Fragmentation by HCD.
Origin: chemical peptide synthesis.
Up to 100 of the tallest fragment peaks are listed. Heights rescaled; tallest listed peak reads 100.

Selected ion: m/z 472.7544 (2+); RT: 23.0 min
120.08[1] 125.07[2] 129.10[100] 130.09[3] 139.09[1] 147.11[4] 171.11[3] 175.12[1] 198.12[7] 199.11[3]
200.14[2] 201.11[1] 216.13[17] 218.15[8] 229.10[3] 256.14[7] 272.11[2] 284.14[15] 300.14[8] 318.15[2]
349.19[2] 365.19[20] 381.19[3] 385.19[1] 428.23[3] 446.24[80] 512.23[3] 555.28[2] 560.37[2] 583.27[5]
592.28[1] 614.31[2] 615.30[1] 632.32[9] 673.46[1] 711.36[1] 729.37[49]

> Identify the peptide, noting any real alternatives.
SKPWPMAK (0.99)

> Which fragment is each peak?
129.10 → y(1)-18
130.09 → y(1)-17
147.11 → y(1)
198.12 → b(2)-18
199.11 → b(2)-17
200.14 → y(2)-18
201.11 → internal PM-28
216.13 → b(2)
218.15 → y(2)
229.10 → internal PM
256.14 → internal PW-28
284.14 → internal PW
300.14 → internal PMA
349.19 → y(3)
365.19 → y(6)^2
381.19 → internal PWP
428.23 → y(4)-18
446.24 → y(4)
512.23 → internal PWPM
583.27 → internal PWPMA
632.32 → y(5)
729.37 → y(6)